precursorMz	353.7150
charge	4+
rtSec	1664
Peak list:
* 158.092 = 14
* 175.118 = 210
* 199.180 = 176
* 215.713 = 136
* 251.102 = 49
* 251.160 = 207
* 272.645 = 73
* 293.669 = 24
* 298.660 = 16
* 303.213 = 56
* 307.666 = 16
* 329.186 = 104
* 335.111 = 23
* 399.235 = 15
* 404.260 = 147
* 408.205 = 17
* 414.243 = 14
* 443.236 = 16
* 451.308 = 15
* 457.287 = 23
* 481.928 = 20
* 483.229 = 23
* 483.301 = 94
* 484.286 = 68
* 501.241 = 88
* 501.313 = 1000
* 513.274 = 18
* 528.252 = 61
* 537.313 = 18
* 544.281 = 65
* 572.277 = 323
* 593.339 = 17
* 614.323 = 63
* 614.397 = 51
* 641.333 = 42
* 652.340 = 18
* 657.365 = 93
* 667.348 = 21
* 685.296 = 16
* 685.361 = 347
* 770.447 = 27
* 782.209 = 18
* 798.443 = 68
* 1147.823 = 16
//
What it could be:
1) LIERNTAIPTKR 99%
Formula: C61H110N20O18
Error: +0.1 ppm
Matched intensity: 58%
Neutral mass: 1410.831 Da
Order taken from the database: E3-A7
Assigned peaks: 158.092 = y1-NH3, 175.118 = y1, 199.180 = a2, 251.160 = y4^2, 303.213 = y2, 399.235 = int(IER), 404.260 = y3, 443.236 = int(RNTA), 483.301 = y4-H2O, 484.286 = y4-NH3, 501.241 = int(ERNT), 501.313 = y4, 513.274 = int(IERN), 593.339 = y10^2, 614.397 = y5, 770.447 = a7, 798.443 = b7

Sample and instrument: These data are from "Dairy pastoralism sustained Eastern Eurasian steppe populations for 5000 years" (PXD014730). Recorded for this sample: organism: Homo sapiens (ancient); material: dental calculus; extract: demineralized, SP3 protein extraction. The digesting enzyme was trypsin. Instrument used: Q Exactive.